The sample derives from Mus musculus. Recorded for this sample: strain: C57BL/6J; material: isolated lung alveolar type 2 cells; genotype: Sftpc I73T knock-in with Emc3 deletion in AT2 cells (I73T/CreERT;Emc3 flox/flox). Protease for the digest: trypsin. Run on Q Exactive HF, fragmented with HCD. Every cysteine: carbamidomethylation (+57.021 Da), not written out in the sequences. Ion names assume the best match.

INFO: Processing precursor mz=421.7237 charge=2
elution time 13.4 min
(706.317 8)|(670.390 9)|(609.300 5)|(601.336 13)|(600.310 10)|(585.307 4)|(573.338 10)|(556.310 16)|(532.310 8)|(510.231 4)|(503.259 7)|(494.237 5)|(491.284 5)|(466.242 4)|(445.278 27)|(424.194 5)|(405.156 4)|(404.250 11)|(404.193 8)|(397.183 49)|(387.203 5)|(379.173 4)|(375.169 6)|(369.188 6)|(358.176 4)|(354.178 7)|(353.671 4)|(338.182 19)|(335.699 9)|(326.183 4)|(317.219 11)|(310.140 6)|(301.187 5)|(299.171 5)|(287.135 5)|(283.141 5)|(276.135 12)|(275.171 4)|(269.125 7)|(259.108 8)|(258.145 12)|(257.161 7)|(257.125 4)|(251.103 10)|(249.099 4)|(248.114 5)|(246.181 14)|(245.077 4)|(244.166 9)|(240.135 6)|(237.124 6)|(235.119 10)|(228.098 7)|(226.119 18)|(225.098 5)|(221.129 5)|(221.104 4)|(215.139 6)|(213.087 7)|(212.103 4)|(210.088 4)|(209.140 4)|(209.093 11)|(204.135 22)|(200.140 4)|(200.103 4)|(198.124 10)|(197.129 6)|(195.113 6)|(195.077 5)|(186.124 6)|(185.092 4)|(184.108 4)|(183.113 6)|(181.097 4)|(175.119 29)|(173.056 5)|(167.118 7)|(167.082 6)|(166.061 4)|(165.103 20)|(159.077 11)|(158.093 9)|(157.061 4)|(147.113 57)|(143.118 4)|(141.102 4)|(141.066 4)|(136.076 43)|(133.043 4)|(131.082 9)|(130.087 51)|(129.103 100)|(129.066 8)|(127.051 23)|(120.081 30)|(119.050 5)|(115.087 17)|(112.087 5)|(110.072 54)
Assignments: y1-H2O+ = 129.103; y1-NH3+ = 130.087; y1+ = 147.113; b2+ = 173.056; y2-H2O+ = 186.124; y2+ = 204.135; y3+ = 317.219; y7++ = 335.699; y5+ = 445.278; y6-NH3+ = 556.310; y6+ = 573.338; y7+ = 670.390
Best candidate: GDPQGALGK, 0.98
Chemical formula: C35H59N11O13
Calculated monoisotopic mass: 841.4294 Da
Bond coverage: 6 of 8
Source protein: Epiplakin (Eppk1, Q8R0W0)
Protein positions: 2511-2519
Taxon: Mus musculus